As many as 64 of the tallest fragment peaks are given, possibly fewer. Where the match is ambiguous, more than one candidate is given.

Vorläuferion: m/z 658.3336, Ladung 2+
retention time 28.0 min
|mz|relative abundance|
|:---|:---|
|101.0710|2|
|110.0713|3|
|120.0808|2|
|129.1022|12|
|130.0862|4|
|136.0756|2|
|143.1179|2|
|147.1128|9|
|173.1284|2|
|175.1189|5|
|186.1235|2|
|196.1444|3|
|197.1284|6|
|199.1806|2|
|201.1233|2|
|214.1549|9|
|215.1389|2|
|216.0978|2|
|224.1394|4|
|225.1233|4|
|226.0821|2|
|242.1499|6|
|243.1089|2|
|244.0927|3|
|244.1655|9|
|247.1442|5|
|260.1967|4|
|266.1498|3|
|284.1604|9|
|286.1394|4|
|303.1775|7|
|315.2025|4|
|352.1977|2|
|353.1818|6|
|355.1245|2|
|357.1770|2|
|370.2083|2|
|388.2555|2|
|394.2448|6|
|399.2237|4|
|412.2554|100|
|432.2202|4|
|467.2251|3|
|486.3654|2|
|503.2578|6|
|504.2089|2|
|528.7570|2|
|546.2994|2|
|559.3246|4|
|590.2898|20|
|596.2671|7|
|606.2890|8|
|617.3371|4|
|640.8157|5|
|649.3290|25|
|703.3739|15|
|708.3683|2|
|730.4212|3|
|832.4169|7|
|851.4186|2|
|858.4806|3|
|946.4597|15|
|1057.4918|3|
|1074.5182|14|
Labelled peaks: 175.1189 -> y1+ +R | 303.1775 -> y2+ +Q | 432.2202 -> y3+ +E | 503.2578 -> y4+ +A | 590.2898 -> y5+ +S | 703.3739 -> y6+ +L | 832.4169 -> y7+ +E | 946.4597 -> y8+ +N | 1074.5182 -> y9+ +Q | 242.1499 -> b2+ +QL | 370.2083 -> b3+ +Q | 1057.4918 -> y9-NH3+ | 528.7570 -> y9-H2O++ | 224.1394 -> b2-H2O+ | 225.1233 -> b2-NH3+ | 352.1977 -> b3-H2O+ | 353.1818 -> b3-NH3+ | 467.2251 -> b4-NH3+ | 596.2671 -> b5-NH3+ | 708.3683 -> b6-H2O+ | 101.0710 -> a1+ | 214.1549 -> a2+ | 649.3290 -> parent-H2O++ | 173.1284 -> int(LS-CO) | 201.1233 -> int(LS) | 216.0978 -> int(NE-CO) | 226.0821 -> int(NE-H2O) | 243.1089 -> int(QN) | 244.0927 -> int(NE) | 357.1770 -> int(NEL)
Call: QLQNELSAEQR
Probability correct: 99%
Other contenders: nothing close
Calculated monoisotopic mass: 1314.6528 Da | Explained intensity: 44% | Cleavages seen: 9 of 10 | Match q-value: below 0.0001 | Protein match: Nuclease, SbcC-like (SMUL_1511, A0AA86ALA5) | Position in protein: 377-387 | Protein's organism: Sulfurospirillum multivorans | Precursor neutral mass: 1314.653 Da | Stretches of unproven order: Q1-L2

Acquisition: Species in the dataset: Sulfurospirillum multivorans and Sulfurospirillum cavolei NBRC 109482. Sample details: material: cells; extract: crude extract, short SDS gel cleanup. The digesting enzyme was trypsin. Instrument = Orbitrap Fusion; fragmentation = HCD.